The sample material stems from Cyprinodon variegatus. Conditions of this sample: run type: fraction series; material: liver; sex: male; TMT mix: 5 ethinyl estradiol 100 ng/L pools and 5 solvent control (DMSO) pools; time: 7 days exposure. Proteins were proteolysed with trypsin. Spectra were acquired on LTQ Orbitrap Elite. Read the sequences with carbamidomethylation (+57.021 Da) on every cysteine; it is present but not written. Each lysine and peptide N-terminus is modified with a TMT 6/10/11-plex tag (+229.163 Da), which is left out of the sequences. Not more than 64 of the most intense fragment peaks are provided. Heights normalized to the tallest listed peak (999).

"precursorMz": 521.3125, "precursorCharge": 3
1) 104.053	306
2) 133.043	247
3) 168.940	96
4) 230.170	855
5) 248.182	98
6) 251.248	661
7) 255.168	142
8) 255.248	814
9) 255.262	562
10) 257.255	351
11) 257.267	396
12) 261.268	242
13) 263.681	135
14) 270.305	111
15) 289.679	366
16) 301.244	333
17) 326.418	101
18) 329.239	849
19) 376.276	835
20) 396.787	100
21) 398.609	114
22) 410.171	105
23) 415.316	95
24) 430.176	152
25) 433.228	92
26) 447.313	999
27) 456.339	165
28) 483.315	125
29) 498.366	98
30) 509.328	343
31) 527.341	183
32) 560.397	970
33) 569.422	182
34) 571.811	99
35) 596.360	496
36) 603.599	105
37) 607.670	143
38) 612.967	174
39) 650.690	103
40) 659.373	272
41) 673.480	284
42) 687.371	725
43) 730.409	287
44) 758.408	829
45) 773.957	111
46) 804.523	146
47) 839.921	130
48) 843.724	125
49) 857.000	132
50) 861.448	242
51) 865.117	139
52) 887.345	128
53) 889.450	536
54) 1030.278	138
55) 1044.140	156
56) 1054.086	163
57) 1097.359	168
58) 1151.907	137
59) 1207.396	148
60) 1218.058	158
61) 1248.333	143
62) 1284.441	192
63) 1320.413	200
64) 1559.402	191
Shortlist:
- VPTCAMLLAK (firm)
Calculated mass: 1560.9137 Da; Error: +1.2 ppm; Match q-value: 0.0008; Residues whose order the peaks leave open: P2-T3
Peak identities:
1) 104.053	306 [M immonium]
2) 133.043	247 [C(cam) immonium]
3) 168.940	96 [?]
4) 230.170	855 [tag ion]
5) 248.182	98 [?]
6) 251.248	661 [?]
7) 255.168	142 [?]
8) 255.248	814 [?]
9) 255.262	562 [?]
10) 257.255	351 [?]
11) 257.267	396 [?]
12) 261.268	242 [?]
13) 263.681	135 [?]
14) 270.305	111 [?]
15) 289.679	366 [?]
16) 301.244	333 [a1]
17) 326.418	101 [?]
18) 329.239	849 [b1]
19) 376.276	835 [y1]
20) 396.787	100 [?]
21) 398.609	114 [?]
22) 410.171	105 [?]
23) 415.316	95 [?]
24) 430.176	152 [internal-PTCA]
25) 433.228	92 [?]
26) 447.313	999 [y2]
27) 456.339	165 [?]
28) 483.315	125 [?]
29) 498.366	98 [?]
30) 509.328	343 [b3-H2O]
31) 527.341	183 [b3]
32) 560.397	970 [y3]
33) 569.422	182 [?]
34) 571.811	99 [?]
35) 596.360	496 [?]
36) 603.599	105 [?]
37) 607.670	143 [?]
38) 612.967	174 [?]
39) 650.690	103 [?]
40) 659.373	272 [a4]
41) 673.480	284 [y4]
42) 687.371	725 [b4]
43) 730.409	287 [a5]
44) 758.408	829 [b5]
45) 773.957	111 [?]
46) 804.523	146 [y5]
47) 839.921	130 [?]
48) 843.724	125 [?]
49) 857.000	132 [?]
50) 861.448	242 [a6]
51) 865.117	139 [?]
52) 887.345	128 [?]
53) 889.450	536 [b6]
54) 1030.278	138 [?]
55) 1044.140	156 [?]
56) 1054.086	163 [?]
57) 1097.359	168 [?]
58) 1151.907	137 [?]
59) 1207.396	148 [?]
60) 1218.058	158 [?]
61) 1248.333	143 [?]
62) 1284.441	192 [?]
63) 1320.413	200 [?]
64) 1559.402	191 [?]